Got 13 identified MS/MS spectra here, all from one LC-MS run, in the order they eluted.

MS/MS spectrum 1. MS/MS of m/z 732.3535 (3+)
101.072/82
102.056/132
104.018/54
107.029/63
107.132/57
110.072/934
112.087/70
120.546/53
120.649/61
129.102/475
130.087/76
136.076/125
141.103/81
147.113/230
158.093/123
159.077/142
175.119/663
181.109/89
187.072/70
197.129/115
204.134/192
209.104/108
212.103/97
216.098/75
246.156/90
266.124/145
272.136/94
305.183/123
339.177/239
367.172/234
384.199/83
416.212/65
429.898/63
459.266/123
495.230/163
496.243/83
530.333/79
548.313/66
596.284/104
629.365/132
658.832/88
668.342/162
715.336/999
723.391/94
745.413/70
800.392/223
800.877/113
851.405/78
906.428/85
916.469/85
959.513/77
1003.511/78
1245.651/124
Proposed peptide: ASAHQTPADANGGESRDEILR (90%)
Mods: none
Explained intensity: 41%
Protein: Transcriptional regulator, TetR family (L490_0504, A0ABR4R6W1)
Precursor neutral mass: 2194.039 Da
Annotated peaks: immonium Q (101.072) | immonium E (102.056) | immonium H (110.072) | immonium R-17 (112.087) | y1-17 (158.093) | b2 (159.077) | y1 (175.119) | b3-18 (212.103) | a4 (339.177) | b4 (367.172) | b5 (495.230) | y4 (530.333) | b6 (596.284) | y12^2+ (658.832) | y15^2+ (800.392) | y17-17^2+ (906.428)

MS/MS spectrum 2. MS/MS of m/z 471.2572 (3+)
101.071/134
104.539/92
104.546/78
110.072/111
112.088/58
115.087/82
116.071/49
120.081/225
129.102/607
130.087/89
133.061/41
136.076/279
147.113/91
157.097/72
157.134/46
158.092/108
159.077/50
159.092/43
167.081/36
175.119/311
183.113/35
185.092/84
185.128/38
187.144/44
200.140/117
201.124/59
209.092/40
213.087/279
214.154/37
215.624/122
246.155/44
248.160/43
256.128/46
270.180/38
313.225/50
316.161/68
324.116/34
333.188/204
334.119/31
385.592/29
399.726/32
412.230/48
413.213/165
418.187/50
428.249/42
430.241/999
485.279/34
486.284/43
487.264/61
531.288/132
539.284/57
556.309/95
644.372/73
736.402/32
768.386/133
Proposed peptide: AKLDQPDLTPSAR (98%)
Mods: none
Explained intensity: 59%
Protein: Glutamate--cysteine ligase (gshA, Q7WES2)
Precursor neutral mass: 1410.750 Da
Annotated peaks: immonium Q (101.071) | immonium R-17 (112.088) | int. PS-28 (157.097) | y1-17 (158.092) | int. SA (159.077) | int. PS-18 (167.081) | y1 (175.119) | b2-17 (183.113) | int. PS (185.092) | b2 (200.140) | int. PD (213.087) | y4^2+ (215.624) | y2 (246.155) | int. PSA (256.128) | b3 (313.225) | y3-17 (316.161) | y3 (333.188) | y4-18 (412.230) | y4-17 (413.213) | b4 (428.249) | y4 (430.241) | y5 (531.288) | b5-17 (539.284) | b5 (556.309) | y6 (644.372) | b7 (768.386)

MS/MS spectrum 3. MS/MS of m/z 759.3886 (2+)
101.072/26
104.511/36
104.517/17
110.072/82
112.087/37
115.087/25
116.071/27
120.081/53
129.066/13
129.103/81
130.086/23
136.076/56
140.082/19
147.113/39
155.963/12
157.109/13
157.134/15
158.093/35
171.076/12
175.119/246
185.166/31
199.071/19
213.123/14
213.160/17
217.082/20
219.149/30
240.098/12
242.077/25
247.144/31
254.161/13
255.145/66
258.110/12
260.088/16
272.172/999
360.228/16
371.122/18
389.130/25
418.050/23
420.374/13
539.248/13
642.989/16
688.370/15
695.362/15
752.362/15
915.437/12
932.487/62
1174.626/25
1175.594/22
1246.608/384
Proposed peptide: FVLVSRDDQADPR (90%)
Mods: none
Explained intensity: 72%
Protein: Receptor family ligand-binding protein (L490_1822, A0ABR4RCL6)
Precursor neutral mass: 1516.763 Da
Annotated peaks: immonium Q (101.072) | immonium R-17 (112.087) | immonium F (120.081) | y1-18 (157.109) | y1-17 (158.093) | y1 (175.119) | int. VL-28 (185.166) | int. VL (213.160) | a2 (219.149) | b2 (247.144) | y2-18 (254.161) | y2-17 (255.145) | y2 (272.172) | b3 (360.228) | b8 (932.487) | b11 (1246.608)

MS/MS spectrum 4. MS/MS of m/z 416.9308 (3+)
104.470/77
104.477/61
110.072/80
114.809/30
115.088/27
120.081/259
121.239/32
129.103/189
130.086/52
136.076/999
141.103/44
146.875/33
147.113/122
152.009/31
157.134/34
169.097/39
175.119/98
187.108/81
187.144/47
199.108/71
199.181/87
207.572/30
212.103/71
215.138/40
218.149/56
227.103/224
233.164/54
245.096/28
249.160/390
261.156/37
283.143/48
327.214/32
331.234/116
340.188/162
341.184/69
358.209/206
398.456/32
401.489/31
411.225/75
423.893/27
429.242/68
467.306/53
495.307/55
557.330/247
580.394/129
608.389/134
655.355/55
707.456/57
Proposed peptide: LGRPALVLAPNK (99%)
Mods: none
Explained intensity: 24%
Protein: UvrABC system protein B (uvrB, Q7WK66)
Precursor neutral mass: 1247.771 Da
Annotated peaks: y1-18 (129.103) | y1-17 (130.086) | y1 (147.113) | y2 (261.156) | b3 (327.214) | y3-17 (341.184) | y3 (358.209) | y4 (429.242) | a5 (467.306) | b5 (495.307) | a6 (580.394) | b6 (608.389) | b7 (707.456)

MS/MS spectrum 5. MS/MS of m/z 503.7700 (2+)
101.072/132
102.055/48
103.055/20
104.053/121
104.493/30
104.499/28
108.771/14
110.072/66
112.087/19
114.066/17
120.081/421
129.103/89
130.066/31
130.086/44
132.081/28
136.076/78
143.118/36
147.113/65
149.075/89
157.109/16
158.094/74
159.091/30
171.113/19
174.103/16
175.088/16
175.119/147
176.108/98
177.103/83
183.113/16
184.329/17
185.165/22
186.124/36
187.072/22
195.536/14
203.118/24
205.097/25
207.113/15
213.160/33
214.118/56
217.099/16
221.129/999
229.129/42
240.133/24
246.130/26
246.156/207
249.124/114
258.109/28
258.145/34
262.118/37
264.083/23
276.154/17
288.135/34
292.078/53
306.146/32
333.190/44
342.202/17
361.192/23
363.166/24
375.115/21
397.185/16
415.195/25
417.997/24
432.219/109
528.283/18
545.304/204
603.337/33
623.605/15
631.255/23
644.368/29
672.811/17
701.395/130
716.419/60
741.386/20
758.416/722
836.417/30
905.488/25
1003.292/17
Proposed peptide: TFGGVIGEAR (99%)
Mods: none
Explained intensity: 70%
Protein: Chlorophyll synthesis pathway protein BchC (L490_0932, A0ABR4RH52)
Precursor neutral mass: 1005.525 Da
Annotated peaks: immonium E (102.055) | immonium R-17 (112.087) | immonium F (120.081) | int. IG-28 (143.118) | y1-18 (157.109) | y1-17 (158.094) | int. IG (171.113) | y1 (175.119) | int. FG-28 (177.103) | int. VI-28 (185.165) | int. GE (187.072) | int. FG (205.097) | int. VI (213.160) | int. GGV (214.118) | a2 (221.129) | y2-17 (229.129) | y2 (246.156) | b2 (249.124) | int. GEA (258.109) | int. FGG (262.118) | b3-18 (288.135) | b3 (306.146) | b4 (363.166) | y4-17 (415.195) | y4 (432.219) | y5-17 (528.283) | y5 (545.304) | y6 (644.368) | y7 (701.395) | y8-17 (741.386) | y8 (758.416) | y9 (905.488)

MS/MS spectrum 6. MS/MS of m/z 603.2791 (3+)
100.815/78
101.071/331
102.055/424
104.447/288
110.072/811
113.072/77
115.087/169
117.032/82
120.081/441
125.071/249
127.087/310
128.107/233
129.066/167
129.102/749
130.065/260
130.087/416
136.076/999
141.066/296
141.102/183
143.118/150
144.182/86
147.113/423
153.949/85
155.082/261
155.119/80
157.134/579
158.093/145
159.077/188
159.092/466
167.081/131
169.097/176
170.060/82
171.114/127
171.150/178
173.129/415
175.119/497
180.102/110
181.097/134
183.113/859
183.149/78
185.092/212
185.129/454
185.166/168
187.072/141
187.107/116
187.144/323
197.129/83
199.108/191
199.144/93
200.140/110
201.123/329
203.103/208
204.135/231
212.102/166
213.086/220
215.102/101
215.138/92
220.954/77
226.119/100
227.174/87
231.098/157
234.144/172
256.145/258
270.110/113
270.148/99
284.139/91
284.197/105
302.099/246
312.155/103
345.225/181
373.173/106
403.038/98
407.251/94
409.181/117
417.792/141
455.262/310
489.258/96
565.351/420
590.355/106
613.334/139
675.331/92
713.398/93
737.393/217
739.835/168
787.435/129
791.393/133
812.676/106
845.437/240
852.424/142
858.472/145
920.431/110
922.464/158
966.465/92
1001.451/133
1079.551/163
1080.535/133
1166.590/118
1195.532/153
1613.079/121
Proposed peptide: VTEPWDNNDGDYRVK (99%)
Mods: none
Explained intensity: 30%
Protein: Outer membrane protein assembly factor BamA (bamA, A0ABR4RKG8)
Precursor neutral mass: 1806.815 Da
Annotated peaks: immonium E (102.055) | y1-18 (129.102) | y1-17 (130.087) | immonium Y (136.076) | y1 (147.113) | immonium W (159.092) | a2 (173.129) | b2-18 (183.113) | b2 (201.123) | b3-18 (312.155) | y4 (565.351) | y6 (737.393) | y12^2+ (739.835) | y7 (852.424) | y8 (966.465) | y10 (1195.532)

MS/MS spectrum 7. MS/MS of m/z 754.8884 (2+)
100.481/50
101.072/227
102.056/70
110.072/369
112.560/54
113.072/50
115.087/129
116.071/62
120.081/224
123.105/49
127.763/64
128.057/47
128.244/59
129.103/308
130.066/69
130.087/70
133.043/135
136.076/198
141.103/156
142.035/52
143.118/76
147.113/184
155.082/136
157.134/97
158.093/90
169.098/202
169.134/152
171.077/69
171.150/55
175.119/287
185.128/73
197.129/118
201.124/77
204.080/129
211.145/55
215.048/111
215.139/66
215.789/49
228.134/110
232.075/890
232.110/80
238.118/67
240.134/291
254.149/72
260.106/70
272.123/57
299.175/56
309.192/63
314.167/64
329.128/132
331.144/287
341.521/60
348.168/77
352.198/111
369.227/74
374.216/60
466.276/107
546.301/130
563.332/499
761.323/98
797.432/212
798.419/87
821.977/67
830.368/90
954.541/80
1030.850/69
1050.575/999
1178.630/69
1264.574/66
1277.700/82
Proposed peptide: AC[Carbamidomethyl]VQPGVAYPPPPR (99%)
Mods: carbamidomethylation on C2
Explained intensity: 51%
Protein: Protein TolA (tolA, A0ABR4RJF9)
Precursor neutral mass: 1507.762 Da
Annotated peaks: immonium Q (101.072) | immonium C(cam) (133.043) | immonium Y (136.076) | int. PG (155.082) | y1-17 (158.093) | y1 (175.119) | a2 (204.080) | int. VQ (228.134) | b2 (232.075) | int. C[Carbamidomethyl]V-28 (232.110) | int. PGV (254.149) | int. C[Carbamidomethyl]V (260.106) | b3 (331.144) | y3-17 (352.198) | y3 (369.227) | y4 (466.276) | y5-17 (546.301) | y5 (563.332) | y7 (797.432) | y10 (1050.575) | y11 (1178.630) | y12 (1277.700)

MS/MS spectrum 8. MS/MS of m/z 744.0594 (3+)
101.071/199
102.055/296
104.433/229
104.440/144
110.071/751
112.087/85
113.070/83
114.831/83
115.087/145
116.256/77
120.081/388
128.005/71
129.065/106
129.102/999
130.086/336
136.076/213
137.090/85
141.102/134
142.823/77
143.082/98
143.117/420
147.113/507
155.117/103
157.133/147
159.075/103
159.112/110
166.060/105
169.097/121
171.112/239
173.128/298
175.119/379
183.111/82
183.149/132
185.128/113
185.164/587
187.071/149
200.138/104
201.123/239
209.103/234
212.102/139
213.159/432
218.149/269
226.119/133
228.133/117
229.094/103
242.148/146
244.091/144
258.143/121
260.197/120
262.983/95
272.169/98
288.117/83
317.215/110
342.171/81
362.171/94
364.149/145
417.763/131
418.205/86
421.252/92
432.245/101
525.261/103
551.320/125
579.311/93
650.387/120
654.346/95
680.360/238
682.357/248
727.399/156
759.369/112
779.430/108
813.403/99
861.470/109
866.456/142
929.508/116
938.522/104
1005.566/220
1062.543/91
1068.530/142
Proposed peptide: VLAHTKVLGGGESDSVTFDVAK (99%)
Mods: none
Explained intensity: 48%
Protein: Azurin (BB3856, P0A321)
Precursor neutral mass: 2229.156 Da
Annotated peaks: immonium E (102.055) | immonium H (110.071) | immonium F (120.081) | y1-18 (129.102) | y1-17 (130.086) | y1 (147.113) | y3^2+ (159.112) | a2 (185.164) | y2-18 (200.138) | y2-17 (201.123) | b2 (213.159) | y2 (218.149) | int. LGG (228.133) | int. GGE (244.091) | y3 (317.215) | int. FDV (362.171) | int. TFD (364.149) | b4 (421.252) | y4 (432.245) | y5 (579.311) | b6 (650.387) | y6 (680.360) | y7 (779.430) | y8 (866.456) | y10 (1068.530)

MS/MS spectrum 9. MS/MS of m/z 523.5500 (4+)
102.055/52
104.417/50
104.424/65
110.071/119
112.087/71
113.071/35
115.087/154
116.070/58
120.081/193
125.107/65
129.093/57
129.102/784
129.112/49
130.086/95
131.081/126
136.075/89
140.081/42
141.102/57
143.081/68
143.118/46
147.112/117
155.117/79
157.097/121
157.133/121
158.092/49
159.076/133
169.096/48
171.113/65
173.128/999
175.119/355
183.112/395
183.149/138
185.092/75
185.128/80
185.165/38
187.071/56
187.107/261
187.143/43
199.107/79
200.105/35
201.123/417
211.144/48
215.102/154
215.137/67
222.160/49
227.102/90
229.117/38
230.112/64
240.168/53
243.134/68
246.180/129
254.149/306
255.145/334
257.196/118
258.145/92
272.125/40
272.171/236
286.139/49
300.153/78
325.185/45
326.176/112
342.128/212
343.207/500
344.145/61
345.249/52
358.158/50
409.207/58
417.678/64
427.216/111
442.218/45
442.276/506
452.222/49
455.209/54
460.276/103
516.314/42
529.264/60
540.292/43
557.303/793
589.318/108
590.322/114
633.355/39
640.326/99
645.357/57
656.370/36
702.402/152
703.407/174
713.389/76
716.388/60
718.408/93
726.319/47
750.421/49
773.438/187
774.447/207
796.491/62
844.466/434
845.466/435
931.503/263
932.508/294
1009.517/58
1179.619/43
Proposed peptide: KKPLDTIKPEDLGVDVAPR (99%)
Mods: none
Explained intensity: 33%
Protein: Electron transfer flavoprotein subunit beta (etfB_2, A0ABR4R7J6)
Precursor neutral mass: 2090.171 Da
Annotated peaks: immonium E (102.055) | immonium R-17 (112.087) | b2^2+ (129.102) | immonium R (129.112) | y1-17 (158.092) | y1 (175.119) | b2-17 (240.168) | y2-17 (255.145) | b2 (257.196) | int. GVD (272.125) | y2 (272.171) | int. DLG (286.139) | int. PED (342.128) | y3 (343.207) | int. EDL (358.158) | int. PLDT (427.216) | y4 (442.276) | y5 (557.303) | b11^2+ (633.355) | y6 (656.370) | y7 (713.389) | b13^2+ (718.408) | b7 (796.491)

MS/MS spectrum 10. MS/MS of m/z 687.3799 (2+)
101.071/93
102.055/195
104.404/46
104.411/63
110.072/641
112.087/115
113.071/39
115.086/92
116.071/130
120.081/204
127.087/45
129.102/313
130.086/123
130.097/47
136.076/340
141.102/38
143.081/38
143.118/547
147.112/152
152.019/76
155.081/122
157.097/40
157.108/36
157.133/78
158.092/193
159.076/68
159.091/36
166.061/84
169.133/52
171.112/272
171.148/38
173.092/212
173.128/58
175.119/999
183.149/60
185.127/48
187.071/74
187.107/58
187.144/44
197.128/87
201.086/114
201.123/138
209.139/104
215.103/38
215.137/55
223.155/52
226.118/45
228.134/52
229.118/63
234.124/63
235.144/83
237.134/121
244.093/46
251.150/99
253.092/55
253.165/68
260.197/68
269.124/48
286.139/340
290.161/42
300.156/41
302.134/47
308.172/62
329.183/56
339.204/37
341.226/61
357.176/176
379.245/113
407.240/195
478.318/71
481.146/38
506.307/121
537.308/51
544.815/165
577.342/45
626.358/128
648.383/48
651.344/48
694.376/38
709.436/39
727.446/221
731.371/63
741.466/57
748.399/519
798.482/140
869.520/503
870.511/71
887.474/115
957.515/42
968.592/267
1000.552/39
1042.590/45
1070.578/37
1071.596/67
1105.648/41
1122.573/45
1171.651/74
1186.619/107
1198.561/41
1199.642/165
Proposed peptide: AVDALRPFSLER (99%)
Mods: none
Explained intensity: 40%
Protein: Ribonuclease PH (rph, Q7WI90)
Precursor neutral mass: 1372.745 Da
Annotated peaks: immonium E (102.055) | immonium R-17 (112.087) | immonium F (120.081) | a2 (143.118) | y1-18 (157.108) | y1-17 (158.092) | b2 (171.112) | y1 (175.119) | b3 (286.139) | int. DAL (300.156) | a4 (329.183) | int. ALR (341.226) | b4 (357.176) | y9^2+ (544.815) | b6 (626.358) | y5 (651.344) | y6-17 (731.371) | y6 (748.399) | y7-17 (887.474) | b9 (957.515) | y8-17 (1000.552) | y9-17 (1071.596) | a11 (1171.651) | y10-17 (1186.619) | b11 (1199.642)
Likely co-fragmented peptide: VGIHVAAPGLAITR [z=2] - b2 (157.097) | b4 (407.240) | b5 (506.307) | b6 (577.342) | b7 (648.383) | y7 (727.446) | y8 (798.482) | y9 (869.520) | y10 (968.592) | y11 (1105.648)

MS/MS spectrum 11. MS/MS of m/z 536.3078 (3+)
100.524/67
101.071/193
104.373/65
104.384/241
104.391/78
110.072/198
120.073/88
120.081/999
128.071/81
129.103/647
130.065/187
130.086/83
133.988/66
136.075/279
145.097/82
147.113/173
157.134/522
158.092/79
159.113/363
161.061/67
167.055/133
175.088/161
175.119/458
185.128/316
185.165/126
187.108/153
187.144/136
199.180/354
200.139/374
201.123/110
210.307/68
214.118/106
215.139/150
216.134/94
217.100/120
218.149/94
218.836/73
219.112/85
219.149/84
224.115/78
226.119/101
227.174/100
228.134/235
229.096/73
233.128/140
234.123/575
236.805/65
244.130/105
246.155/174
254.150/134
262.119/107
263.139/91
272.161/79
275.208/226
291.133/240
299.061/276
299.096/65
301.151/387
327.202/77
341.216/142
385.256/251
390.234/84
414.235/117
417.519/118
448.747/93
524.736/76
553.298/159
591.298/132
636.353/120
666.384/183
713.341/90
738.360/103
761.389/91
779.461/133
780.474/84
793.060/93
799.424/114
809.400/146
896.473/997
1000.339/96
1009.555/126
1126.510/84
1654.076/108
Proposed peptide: IASVNLLPYNHPIR (99%)
Mods: none
Explained intensity: 30%
Protein: Luciferase-like monooxygenase (L490_0392, A0ABR4R6R3)
Precursor neutral mass: 1605.902 Da
Annotated peaks: immonium H (110.072) | immonium Y (136.075) | a2 (157.134) | y1-17 (158.092) | y1 (175.119) | b2 (185.128) | b3-18 (254.150) | b3 (272.161) | int. SVN (301.151) | int. VNL (327.202) | int. NLL (341.216) | y3 (385.256) | int. SVNL (414.235) | y5 (636.353) | y6 (799.424) | y7 (896.473) | y8 (1009.555)

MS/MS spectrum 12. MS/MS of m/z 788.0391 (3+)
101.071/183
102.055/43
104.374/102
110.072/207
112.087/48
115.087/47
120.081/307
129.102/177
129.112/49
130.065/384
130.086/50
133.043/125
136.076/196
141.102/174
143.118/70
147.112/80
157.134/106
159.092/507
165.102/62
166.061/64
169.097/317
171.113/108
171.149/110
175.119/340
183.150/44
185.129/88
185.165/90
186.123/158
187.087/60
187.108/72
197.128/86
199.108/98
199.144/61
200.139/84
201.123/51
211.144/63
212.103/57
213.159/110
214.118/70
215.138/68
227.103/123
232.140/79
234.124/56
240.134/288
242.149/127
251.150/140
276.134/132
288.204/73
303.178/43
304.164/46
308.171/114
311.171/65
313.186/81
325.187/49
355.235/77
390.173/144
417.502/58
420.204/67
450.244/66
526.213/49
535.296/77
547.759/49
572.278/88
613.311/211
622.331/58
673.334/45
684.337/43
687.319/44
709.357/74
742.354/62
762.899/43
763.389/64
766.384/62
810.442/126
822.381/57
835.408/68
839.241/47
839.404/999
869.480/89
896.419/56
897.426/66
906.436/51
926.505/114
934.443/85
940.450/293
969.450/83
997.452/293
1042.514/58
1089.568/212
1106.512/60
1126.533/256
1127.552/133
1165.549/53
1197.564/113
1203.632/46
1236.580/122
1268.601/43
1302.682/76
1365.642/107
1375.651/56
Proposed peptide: LHGLNSSGC[Carbamidomethyl]APAAWTPEYFAGR (99%)
Mods: carbamidomethylation on C9
Explained intensity: 57%
Protein: Glutathione hydrolase proenzyme (ggt_2, A0ABR4R9E6)
Precursor neutral mass: 2361.095 Da
Annotated peaks: immonium E (102.055) | immonium H (110.072) | immonium R-17 (112.087) | immonium F (120.081) | immonium R (129.112) | immonium C(cam) (133.043) | immonium Y (136.076) | int. AP-28 (141.102) | int. GL-28 (143.118) | immonium W (159.092) | int. AP (169.097) | int. GL (171.113) | y1 (175.119) | int. TP (199.108) | int. PE (227.103) | y2 (232.140) | int. APA (240.134) | b2 (251.150) | int. FAG (276.134) | y3 (303.178) | b3 (308.171) | int. APAA (311.171) | y7^2+ (420.204) | y4 (450.244) | b5 (535.296) | b11^2+ (547.759) | y5 (613.311) | b6 (622.331) | b7 (709.357) | y6 (742.354) | b8 (766.384) | y7-17 (822.381) | y7 (839.404) | y8 (940.450) | a10 (969.450) | b10 (997.452) | y9 (1126.533) | b12 (1165.549) | y10 (1197.564) | b13 (1236.580) | y11 (1268.601)

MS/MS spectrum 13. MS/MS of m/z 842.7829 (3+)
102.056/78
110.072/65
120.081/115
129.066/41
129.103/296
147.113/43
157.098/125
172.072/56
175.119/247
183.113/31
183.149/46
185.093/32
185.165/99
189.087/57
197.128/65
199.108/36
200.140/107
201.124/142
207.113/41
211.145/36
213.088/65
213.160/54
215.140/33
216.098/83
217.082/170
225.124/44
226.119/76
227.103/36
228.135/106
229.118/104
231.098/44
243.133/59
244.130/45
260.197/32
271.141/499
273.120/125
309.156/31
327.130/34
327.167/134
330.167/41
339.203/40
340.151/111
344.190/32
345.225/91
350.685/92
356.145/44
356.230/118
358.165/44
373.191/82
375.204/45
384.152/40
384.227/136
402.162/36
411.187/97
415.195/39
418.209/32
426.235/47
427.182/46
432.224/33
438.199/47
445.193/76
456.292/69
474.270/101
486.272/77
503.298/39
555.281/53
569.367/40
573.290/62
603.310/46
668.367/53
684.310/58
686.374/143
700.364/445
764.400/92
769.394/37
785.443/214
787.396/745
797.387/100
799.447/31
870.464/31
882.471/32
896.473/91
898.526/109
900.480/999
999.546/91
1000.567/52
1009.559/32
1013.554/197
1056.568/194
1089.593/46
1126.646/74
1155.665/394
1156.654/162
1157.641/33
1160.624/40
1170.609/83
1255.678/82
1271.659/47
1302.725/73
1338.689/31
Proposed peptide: TDLDKLVLDIETNGVISPEEAVR (99%)
Mods: none
Explained intensity: 69%
Protein: DNA-directed RNA polymerase subunit alpha (rpoA, P0A4E6)
Precursor neutral mass: 2525.327 Da
Annotated peaks: immonium E (102.056) | int. GV-28 (129.103) | int. GV (157.098) | int. NG (172.072) | y1 (175.119) | int. IS-18 (183.113) | int. SP (185.093) | int. LV-28 (185.165) | a2 (189.087) | int. PE-28 (199.108) | int. IS (201.124) | int. ET-18 (213.088) | int. LV (213.160) | int. IE-28 (215.140) | int. TN (216.098) | b2 (217.082) | int. IE-18 (225.124) | int. PE (227.103) | int. DL (229.118) | int. ET (231.098) | int. IE (243.133) | int. DK (244.130) | int. NGV (271.141) | int. TNG (273.120) | b3 (330.167) | y3 (345.225) | y6^2+ (350.685) | int. PEE (356.145) | int. NGVI (384.227) | int. ETNG (402.162) | b4-18 (427.182) | b4 (445.193) | y4 (474.270) | b5-18 (555.281) | b5 (573.290) | y5 (603.310) | b6-18 (668.367) | b6 (686.374) | y6 (700.364) | b14^2+ (764.400) | y7-18 (769.394) | b7 (785.443) | y7 (787.396) | y8-18 (882.471) | b8 (898.526) | y8 (900.480) | y9 (999.546) | b9 (1013.554) | y10 (1056.568) | b10 (1126.646) | y11 (1170.609) | b11 (1255.678) | y12 (1271.659)

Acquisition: The sample comes from Bordetella bronchiseptica. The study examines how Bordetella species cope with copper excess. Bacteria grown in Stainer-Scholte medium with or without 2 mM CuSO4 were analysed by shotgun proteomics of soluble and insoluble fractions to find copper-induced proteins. Experimental condition: material: cells; medium: Stainer-Scholte medium. Protease for the digest: trypsin. The instrument was Q Exactive.